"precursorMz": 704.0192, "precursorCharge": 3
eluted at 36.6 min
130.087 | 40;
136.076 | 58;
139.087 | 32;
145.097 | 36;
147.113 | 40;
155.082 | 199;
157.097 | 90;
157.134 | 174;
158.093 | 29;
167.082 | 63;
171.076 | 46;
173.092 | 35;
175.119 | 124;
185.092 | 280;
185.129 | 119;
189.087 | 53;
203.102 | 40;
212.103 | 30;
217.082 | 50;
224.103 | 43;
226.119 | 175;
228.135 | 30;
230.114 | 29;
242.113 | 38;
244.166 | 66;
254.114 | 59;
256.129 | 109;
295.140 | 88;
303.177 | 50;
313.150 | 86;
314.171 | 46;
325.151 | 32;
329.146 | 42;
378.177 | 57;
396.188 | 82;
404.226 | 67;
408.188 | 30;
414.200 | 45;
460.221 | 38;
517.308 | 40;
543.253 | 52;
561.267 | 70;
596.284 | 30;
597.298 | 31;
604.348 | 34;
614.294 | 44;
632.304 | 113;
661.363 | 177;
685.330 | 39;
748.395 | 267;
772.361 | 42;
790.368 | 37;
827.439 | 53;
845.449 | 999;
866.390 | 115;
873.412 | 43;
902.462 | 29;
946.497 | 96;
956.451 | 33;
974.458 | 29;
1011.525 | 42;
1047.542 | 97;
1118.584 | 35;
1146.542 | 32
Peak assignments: 845.449 -> y9, 185.092 -> internal PS, 748.395 -> y8, 155.082 -> b2, 661.363 -> y7, 226.119 -> b3, 175.119 -> y1, 632.304 -> b7, 1047.542 -> y11, 946.497 -> y10, 157.097 -> internal PS-CO, 295.140 -> b4-H2O, 313.150 -> b4, 396.188 -> b5-H2O, 561.267 -> b6, 404.226 -> y4, 167.082 -> internal PS-H2O, 189.087 -> internal ST, 827.439 -> y9-H2O, 543.253 -> b6-H2O, 303.177 -> y3, 171.076 -> internal ST-H2O, 414.200 -> b5, 614.294 -> b7-H2O, 224.103 -> internal PSG-H2O, 873.412 -> b10-H2O, 329.146 -> internal PSGS, 772.361 -> b9-H2O, 517.308 -> y5, 203.102 -> internal TT, 685.330 -> b8-H2O, 242.113 -> internal PSG, 790.368 -> b9, 145.097 -> internal TA-CO, 173.092 -> internal TA, 1118.584 -> y12, 604.348 -> y6, 1146.542 -> b13-H2O, 212.103 -> internal AAS-H2O, 230.114 -> internal AAS, 974.458 -> b11-H2O, 158.093 -> y1-NH3
Peptide: PGASTFAASTTATTPSGSLTGAR (confidence 0.99)
Modifications: none | Monoisotopic mass: 2109.0338 Da | Mass error: +0.9 ppm | Matched intensity: 76% | Bond coverage: 18 of 22 | Species: Equus caballus | Precursor neutral mass: 2109.036 Da | Residues whose order the peaks leave open: P1-G2, A8-S9, G21-A22

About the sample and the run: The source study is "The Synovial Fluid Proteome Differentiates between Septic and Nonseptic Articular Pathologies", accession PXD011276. Species sampled: Equus caballus. Conditions of this sample: material: synovial fluid; health: healthy; collection: post mortem, abattoir; extract: ProteoMiner low-abundance protein enrichment, on-bead tryptic digest. Peptides were generated by digestion with trypsin. Instrument | Q Exactive.